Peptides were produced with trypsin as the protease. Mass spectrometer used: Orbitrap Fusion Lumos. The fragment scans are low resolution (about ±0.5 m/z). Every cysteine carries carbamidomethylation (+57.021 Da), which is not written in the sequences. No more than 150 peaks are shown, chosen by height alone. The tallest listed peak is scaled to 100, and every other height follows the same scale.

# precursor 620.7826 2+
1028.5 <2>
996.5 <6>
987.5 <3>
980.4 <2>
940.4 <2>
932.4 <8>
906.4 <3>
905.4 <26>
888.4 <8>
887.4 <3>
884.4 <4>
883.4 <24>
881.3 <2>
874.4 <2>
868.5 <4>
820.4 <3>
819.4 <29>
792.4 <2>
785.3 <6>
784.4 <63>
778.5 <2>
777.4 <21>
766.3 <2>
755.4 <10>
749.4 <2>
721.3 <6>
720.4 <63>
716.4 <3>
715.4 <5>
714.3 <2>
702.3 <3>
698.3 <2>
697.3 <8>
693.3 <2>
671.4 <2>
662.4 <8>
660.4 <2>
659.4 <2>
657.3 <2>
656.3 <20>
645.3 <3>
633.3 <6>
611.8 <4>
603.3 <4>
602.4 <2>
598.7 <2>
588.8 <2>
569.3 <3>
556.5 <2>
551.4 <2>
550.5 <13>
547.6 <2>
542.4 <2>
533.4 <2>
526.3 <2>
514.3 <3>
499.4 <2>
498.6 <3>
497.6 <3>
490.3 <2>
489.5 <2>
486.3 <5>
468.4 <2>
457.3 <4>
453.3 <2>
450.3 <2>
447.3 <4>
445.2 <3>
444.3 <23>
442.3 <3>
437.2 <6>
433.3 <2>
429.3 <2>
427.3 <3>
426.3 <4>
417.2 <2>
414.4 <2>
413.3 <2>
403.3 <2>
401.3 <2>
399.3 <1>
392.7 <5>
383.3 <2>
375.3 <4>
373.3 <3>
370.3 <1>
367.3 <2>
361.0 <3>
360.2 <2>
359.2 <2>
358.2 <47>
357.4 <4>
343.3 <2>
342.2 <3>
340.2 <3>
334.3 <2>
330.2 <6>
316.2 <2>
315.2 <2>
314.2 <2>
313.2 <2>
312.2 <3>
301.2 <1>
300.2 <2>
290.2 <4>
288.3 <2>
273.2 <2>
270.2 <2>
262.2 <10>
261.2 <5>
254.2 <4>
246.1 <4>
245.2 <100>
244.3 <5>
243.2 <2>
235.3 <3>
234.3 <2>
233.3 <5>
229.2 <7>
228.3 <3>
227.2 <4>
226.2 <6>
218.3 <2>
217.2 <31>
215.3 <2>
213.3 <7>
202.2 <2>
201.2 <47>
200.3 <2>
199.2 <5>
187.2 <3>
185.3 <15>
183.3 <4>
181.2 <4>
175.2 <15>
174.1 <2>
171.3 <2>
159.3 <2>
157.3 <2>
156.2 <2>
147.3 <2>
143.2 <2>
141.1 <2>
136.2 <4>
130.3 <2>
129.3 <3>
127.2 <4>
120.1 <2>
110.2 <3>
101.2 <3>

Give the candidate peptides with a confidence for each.
DELVSM(+15.99)LM(+15.99)DR, probability 99%

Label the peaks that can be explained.
245.2 [b2+] | 784.4 [y6+] | 358.2 [b3+] | 217.2 [a2+] | 883.4 [y7+] | 175.2 [y1+] | 550.5 [y4+] | 697.3 [y5+] | 996.5 [y8+] | 437.2 [y3+] | 330.2 [a3+] | 785.3 [y6+ isotope] | 290.2 [y2+] | 457.3 [b4+] | 884.4 [y7+ isotope] | 340.2 [b3-H2O+] | 359.2 [b3+ isotope] | 766.3 [y6-H2O+] | 429.3 [a4+] | 551.4 [y4+ isotope] | 698.3 [y5+ isotope]

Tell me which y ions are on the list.
y1, y2, y3, y4, y5, y6, y7 and y8.